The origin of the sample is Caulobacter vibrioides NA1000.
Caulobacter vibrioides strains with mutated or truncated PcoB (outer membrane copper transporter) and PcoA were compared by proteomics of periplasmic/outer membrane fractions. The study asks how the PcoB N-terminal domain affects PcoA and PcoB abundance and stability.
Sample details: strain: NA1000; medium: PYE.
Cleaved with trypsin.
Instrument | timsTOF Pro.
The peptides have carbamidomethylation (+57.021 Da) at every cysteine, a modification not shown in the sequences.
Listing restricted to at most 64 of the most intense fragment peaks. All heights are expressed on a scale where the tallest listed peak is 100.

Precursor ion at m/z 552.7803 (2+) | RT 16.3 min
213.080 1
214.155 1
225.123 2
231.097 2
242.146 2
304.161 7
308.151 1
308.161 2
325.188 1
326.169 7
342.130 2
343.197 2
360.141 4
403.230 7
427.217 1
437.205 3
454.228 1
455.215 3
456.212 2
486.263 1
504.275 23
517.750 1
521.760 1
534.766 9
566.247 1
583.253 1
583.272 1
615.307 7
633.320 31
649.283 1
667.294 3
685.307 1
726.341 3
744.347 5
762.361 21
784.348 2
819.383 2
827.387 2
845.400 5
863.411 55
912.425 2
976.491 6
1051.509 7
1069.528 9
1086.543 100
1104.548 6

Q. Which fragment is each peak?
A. 214.155 -> a2, 225.123 -> b2-NH3, 231.097 -> int TE, 242.146 -> b2, 304.161 -> y2, 308.161 -> y5-H2O++, 325.188 -> b3-H2O, 326.169 -> b3-NH3, 342.130 -> int TEE-H2O, 343.197 -> b3, 360.141 -> int TEE, 403.230 -> y3, 454.228 -> b4-H2O, 455.215 -> b4-NH3, 486.263 -> y4-H2O, 504.275 -> y4, 583.272 -> b5-H2O, 615.307 -> y5-H2O, 633.320 -> y5, 685.307 -> b6-NH3, 744.347 -> y6-H2O, 762.361 -> y6, 845.400 -> y7-H2O, 863.411 -> y7, 912.425 -> b8-H2O, 976.491 -> y8, 1104.548 -> precursor

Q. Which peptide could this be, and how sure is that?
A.
#1 QLTEETVER | 99%

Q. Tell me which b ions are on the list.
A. b2 and b3.